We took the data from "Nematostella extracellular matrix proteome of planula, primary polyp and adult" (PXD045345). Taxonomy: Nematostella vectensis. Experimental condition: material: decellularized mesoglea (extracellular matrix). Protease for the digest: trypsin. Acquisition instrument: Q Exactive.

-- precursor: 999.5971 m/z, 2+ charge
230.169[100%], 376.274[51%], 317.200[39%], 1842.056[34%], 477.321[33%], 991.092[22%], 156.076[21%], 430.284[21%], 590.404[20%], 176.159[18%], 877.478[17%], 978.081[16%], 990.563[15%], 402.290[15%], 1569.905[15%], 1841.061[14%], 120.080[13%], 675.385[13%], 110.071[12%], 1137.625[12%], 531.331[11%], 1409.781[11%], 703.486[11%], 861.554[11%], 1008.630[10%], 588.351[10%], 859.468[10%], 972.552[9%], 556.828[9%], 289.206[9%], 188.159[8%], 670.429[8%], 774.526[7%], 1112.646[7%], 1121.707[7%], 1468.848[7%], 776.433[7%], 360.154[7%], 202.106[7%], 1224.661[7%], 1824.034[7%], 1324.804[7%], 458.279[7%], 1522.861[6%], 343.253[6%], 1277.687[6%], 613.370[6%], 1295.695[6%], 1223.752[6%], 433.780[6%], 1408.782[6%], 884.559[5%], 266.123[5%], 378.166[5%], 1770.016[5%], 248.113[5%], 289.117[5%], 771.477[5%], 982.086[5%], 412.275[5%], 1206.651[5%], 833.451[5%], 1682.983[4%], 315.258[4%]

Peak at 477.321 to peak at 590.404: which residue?
For a gap of 113.083, the match is leucine or isoleucine (L/I), with residue mass 113.084.

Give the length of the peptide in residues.
Residue count: 15.

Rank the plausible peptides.
(+229.16)-SITGSTTLFSALLTK(+229.16)
Probability: 99%

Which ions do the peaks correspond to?
  120.08 F immonium
  230.17 cleaved tag
  289.21 a1
  317.20 b1
  376.27 y1
  402.29 a2
  412.28 b2-H2O
  430.28 b2
  477.32 y2
  531.33 b3
  588.35 b4
  590.40 y3
  675.39 b5
  703.49 y4
  774.53 y5
  776.43 b6
  859.47 b7-H2O
  861.55 y6
  877.48 b7
  972.55 b8-H2O
  990.56 b8
  1008.63 y7
  1121.71 y8
  1137.63 b9
  1206.65 b10-H2O
  1224.66 b10
  1277.69 b11-H2O
  1295.70 b11
  1408.78 b12

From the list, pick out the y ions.
y1, y2, y3, y4, y5, y6, y7 and y8.

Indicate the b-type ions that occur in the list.
b1, b2, b3, b4, b5, b6, b7, b8, b9, b10, b11 and b12.